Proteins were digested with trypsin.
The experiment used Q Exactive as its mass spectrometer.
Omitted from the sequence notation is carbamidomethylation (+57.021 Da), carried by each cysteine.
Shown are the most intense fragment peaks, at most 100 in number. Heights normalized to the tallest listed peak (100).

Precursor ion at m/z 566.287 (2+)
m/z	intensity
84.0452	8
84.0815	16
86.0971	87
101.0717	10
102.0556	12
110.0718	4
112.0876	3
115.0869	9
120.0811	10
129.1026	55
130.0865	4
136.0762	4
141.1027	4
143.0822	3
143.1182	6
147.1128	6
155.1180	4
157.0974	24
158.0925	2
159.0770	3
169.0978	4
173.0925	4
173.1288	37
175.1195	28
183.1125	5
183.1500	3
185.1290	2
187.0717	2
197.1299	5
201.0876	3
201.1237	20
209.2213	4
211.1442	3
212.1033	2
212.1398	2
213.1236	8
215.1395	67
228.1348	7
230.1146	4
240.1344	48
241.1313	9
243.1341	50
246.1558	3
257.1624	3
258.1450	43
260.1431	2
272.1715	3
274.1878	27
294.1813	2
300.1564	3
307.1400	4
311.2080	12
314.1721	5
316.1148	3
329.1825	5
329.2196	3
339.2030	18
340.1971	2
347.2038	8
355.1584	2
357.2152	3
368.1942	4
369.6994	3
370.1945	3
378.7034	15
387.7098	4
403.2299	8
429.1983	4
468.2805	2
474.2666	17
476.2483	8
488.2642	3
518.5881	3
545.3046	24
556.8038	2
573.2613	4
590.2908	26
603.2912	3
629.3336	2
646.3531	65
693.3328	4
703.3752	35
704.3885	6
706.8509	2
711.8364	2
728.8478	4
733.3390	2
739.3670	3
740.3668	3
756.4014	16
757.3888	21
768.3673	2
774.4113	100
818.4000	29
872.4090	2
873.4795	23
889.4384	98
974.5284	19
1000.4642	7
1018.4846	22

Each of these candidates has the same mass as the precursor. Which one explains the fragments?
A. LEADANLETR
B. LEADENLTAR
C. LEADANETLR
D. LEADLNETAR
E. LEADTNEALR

The answer is D. Matching b and y ions: 8 for A, 10 for B, 8 for C, 12 for D and 8 for E.

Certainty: 99%
Assignments:
m/z 175.1195: y1+
m/z 246.1558: y2+
m/z 347.2038: y3+
m/z 476.2483: y4+
m/z 590.2908: y5+
m/z 703.3752: y6+
m/z 818.4000: y7+
m/z 889.4384: y8+
m/z 1018.4846: y9+
m/z 243.1341: b2+
m/z 314.1721: b3+
m/z 429.1983: b4+
m/z 158.0925: y1-NH3+
m/z 573.2613: y5-NH3+
m/z 872.4090: y8-NH3+
m/z 1000.4642: y9-H2O+
m/z 215.1395: a2+
m/z 300.1564: internal ADL
m/z 316.1148: internal EAD
m/z 84.0452: immonium E-H2O
m/z 86.0971: immonium L/I
m/z 102.0556: immonium E
m/z 112.0876: immonium R-NH3
Another precursor seems to contribute: GVTVQTAAEVR (2+), giving b2+ 157.0974, b3+ 258.1450, y2+ 274.1878, b4+ 357.2152, y3+ 403.2299, y4+ 474.2666, y5+ 545.3046, y6+ 646.3531, y7+ 774.4113, y8+ 873.4795, y9+ 974.5284